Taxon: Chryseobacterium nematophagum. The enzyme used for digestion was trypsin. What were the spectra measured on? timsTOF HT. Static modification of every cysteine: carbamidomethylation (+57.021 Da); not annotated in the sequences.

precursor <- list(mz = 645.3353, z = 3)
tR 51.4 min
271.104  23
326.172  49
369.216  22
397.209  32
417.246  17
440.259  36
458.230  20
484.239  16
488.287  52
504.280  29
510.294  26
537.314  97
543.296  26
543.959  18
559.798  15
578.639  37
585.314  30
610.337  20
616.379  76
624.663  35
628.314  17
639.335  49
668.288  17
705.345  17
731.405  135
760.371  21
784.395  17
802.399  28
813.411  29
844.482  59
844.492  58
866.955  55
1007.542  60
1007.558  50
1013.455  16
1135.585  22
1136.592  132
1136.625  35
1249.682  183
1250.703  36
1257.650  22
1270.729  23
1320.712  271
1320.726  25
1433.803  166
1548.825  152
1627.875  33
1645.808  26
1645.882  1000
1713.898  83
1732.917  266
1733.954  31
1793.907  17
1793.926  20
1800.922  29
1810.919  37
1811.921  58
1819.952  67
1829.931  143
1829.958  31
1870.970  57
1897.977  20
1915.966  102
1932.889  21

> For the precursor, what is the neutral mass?
1932.984 Da [(m/z − 1.00728) × 3].

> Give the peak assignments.
  1645.882 y14
  1320.712 y11
  1732.917 y15
  1249.682 y10
  1433.803 y12
  1548.825 y13
  731.405 y6
  1136.592 y9
  616.379 y5
  1819.952 y16
  844.492 y7
  866.955 y15(2+)
  488.287 y4
  1007.558 y8
  639.335 precursor-H2O(3+)
  326.172 internal PDL
  1627.875 y14-H2O
  397.209 internal PDLA
  504.280 y8(2+)
  510.294 internal PDLAI
  271.104 b3-H2O
  417.246 y3
  668.288 b7-NH3
  559.798 y9-H2O(2+)

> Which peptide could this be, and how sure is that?
NSSPDLAIEYLN[+0.9840]KAIER
Posterior probability: 99%

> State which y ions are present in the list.
y3, y4, y5, y6, y7, y8, y9, y10, y11, y12, y13, y14, y15 and y16.

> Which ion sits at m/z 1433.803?
m/z 1433.803 represents y12, namely the last 12 residues (LAIEYLNKAIER), charge 1+.